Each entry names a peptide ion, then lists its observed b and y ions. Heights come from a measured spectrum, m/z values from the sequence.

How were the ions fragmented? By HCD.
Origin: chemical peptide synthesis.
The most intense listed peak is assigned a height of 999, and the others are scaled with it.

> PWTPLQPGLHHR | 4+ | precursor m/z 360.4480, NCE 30
156.593|5 "y2++"
175.119|505 "y1+"
225.122|267 "y3++"
239.470|59 "y6+++"
281.664|48 "y4++"
284.139|330 "b2+"
310.175|255 "y5++"
312.178|474 "y2+"
358.701|999 "y6++"
385.187|694 "b3+"
449.237|493 "y3+"
482.240|89 "b4+"
562.321|139 "y4+"
578.323|25 "y10++"
595.324|137 "b5+"
619.342|600 "y5+"
716.395|30 "y6+"

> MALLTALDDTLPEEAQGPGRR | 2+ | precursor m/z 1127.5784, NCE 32
175.119|185 "y1+"
203.085|155 "b2+"
316.169|252 "b3+"
429.253|75 "b4+"
548.778|107 "y10++"
601.338|92 "b6+"
605.320|74 "y11++"
655.844|891 "y12++"
713.358|999 "y13++"
741.411|163 "y7+"
862.932|58 "y16++"
870.454|69 "y8+"
944.476|49 "b9+"
1096.549|215 "y10+"
1310.681|148 "y12+"

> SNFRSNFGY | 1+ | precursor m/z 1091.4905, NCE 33
202.082|787 "b2+"
349.151|399 "b3+"
386.171|205 "y3+"
505.252|999 "b4+"
587.246|79 "y5+"
592.284|163 "b5+"
706.327|350 "b6+"
743.347|138 "y6+"
853.395|181 "b7+"
890.416|267 "y7+"
910.417|322 "b8+"

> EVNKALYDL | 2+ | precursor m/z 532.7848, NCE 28
132.102|709 "y1+"
229.118|309 "b2+"
247.129|999 "y2+"
343.161|44 "b3+"
410.192|193 "y3+"
471.256|48 "b4+"
523.276|42 "y4+"
542.293|141 "b5+"
594.313|33 "y5+"
655.377|251 "b6+"
722.408|99 "y6+"
818.441|180 "b7+"
836.451|541 "y7+"
933.468|327 "b8+"
935.520|24 "y8+"

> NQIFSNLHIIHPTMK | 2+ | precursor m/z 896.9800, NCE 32
147.113|51 "y1+"
243.109|999 "b2+"
278.153|120 "y2+"
356.193|410 "b3+"
379.201|112 "y3+"
476.254|628 "y4+"
488.773|21 "y8++"
503.261|48 "b4+"
534.285|10 "b9++"
590.293|11 "b5+"
613.313|230 "y5+"
645.853|35 "y11++"
659.357|20 "b11++"
704.336|17 "b6+"
719.387|83 "y12++"
726.397|173 "y6+"
758.407|42 "b13++"
775.929|108 "y13++"
817.420|80 "b7+"
823.927|18 "b14++"
839.481|150 "y7+"
839.958|20 "y14++"
954.479|178 "b8+"
976.540|237 "y8+"
1067.563|131 "b9+"
1089.624|79 "y9+"
1180.647|138 "b10+"
1203.667|93 "y10+"
1290.699|238 "y11+"
1317.706|137 "b11+"
1437.767|379 "y12+"
1550.851|125 "y13+"

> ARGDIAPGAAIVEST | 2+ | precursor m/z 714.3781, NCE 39
120.066|200 "y1+"
207.098|194 "y2+"
228.146|35 "b2+"
336.140|15 "y3+"
341.188|36 "b7++"
369.698|206 "b8++"
400.194|422 "b4+"
405.217|397 "b9++"
435.209|8 "y4+"
440.735|154 "b10++"
497.277|20 "b11++"
513.278|156 "b5+"
546.812|5 "b12++"
584.315|500 "b6+"
611.333|6 "b13++"
681.368|7 "b7+"
738.389|241 "b8+"
809.426|323 "b9+"
844.441|5 "y9+"
880.464|999 "b10+"
993.548|280 "b11+"
1092.616|46 "b12+"
1221.659|40 "b13+"

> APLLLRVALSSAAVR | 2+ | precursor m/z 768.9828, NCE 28
169.097|93 "b2+"
175.119|999 "y1+"
274.187|58 "y2+"
282.181|161 "b3+"
395.265|152 "b4+"
590.326|151 "y6+"
596.874|89 "b12++"
632.393|170 "b13++"
664.450|162 "b6+"
703.410|105 "y7+"
774.447|218 "y8+"
873.515|327 "y9+"
1192.741|87 "b12+"
1263.778|199 "b13+"
1362.847|338 "b14+"

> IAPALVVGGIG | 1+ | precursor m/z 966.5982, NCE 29
185.128|18 "b2+"
189.123|12 "y2+"
246.145|14 "y3+"
282.181|602 "b3+"
303.166|36 "y4+"
353.218|306 "b4+"
402.235|88 "y5+"
466.302|577 "b5+"
501.303|82 "y6+"
565.371|999 "b6+"
614.387|43 "y7+"
664.439|398 "b7+"
721.461|156 "b8+"
778.482|501 "b9+"
782.477|331 "y9+"
853.514|12 "y10+"
891.566|226 "b10+"

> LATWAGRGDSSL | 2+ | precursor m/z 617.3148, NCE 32
132.102|96 "y1+"
185.128|378 "b2+"
219.134|112 "y2+"
286.176|161 "b3+"
306.166|18 "y3+"
472.255|14 "b4+"
474.730|51 "y9++"
478.214|2 "y5+"
551.767|101 "b11++"
634.315|20 "y6+"
691.337|496 "y7+"
756.415|20 "b7+"
762.374|999 "y8+"
928.464|68 "b9+"
948.453|467 "y9+"
1015.496|49 "b10+"
1049.501|389 "y10+"
1102.528|67 "b11+"
1120.538|153 "y11+"